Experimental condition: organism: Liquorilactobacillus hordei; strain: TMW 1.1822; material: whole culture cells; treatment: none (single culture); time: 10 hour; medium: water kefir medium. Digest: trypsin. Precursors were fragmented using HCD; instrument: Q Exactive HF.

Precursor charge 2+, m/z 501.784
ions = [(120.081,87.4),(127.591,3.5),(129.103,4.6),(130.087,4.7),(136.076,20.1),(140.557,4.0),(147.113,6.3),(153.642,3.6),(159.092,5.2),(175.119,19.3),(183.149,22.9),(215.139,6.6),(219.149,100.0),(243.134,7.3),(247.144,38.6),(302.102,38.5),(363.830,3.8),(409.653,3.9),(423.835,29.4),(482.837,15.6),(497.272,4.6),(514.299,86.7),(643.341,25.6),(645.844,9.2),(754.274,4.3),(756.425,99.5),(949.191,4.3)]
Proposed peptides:
  FVIEPLER, probability 0.99
Mods: none
Molecular formula: C47H75N11O13
Monoisotopic mass: 1001.5546 Da
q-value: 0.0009
From protein: DNA-directed RNA polymerase subunit alpha (rpoA, A0A3S6QM59)
Protein's organism: Liquorilactobacillus hordei
Order not fixed by the main ion series: F1-V2, P5-E7
Explained peaks:
a(2) 219.149
y(6) 756.425
imm F 120.081
y(4) 514.299
b(2) 247.144
y(5) 643.341
y(1) 175.119
internal-IE 243.134
internal-IE-CO 215.139
y(4)-NH3 497.272